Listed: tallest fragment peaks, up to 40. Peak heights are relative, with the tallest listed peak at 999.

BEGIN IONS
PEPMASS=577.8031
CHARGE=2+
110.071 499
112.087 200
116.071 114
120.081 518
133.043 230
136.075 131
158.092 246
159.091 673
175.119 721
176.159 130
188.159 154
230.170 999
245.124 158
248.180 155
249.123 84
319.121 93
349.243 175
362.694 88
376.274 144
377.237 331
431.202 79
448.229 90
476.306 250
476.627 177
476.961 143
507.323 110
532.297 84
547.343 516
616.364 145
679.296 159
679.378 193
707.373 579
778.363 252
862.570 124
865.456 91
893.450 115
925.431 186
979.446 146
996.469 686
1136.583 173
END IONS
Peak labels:
175.119 y1
448.229 y3
679.296 y5
778.363 y6
377.237 b1
476.306 b2
547.343 b3
707.373 b4
893.450 b5
158.092 y1-NH3
245.124 y2-NH3
431.202 y3-NH3
349.243 a1
679.378 a4
865.456 a5
112.087 immonium R-NH3
120.081 immonium F
133.043 immonium C(cam)
159.091 immonium W
230.170 tag ion
Potential peptides:
1. (tmt)-FVAC(cam)WSR (99%)
Modified residues: a TMT 6/10/11-plex tag on the N-terminus and carbamidomethylation on C4; Formula: C50[13C]4H80N13[15N]O12S; Bonds covered: 6 of 6; From protein: Protein transport protein Sec31A (NEMVEDRAFT_v1g100359, A7S107); Species: Nematostella vectensis; Measured neutral mass: 1153.592 Da

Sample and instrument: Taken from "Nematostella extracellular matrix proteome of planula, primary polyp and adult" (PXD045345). Sample source (organism): Nematostella vectensis. Sample details: material: decellularized mesoglea (extracellular matrix). Proteins were subjected to digestion with trypsin. Data acquired on Q Exactive.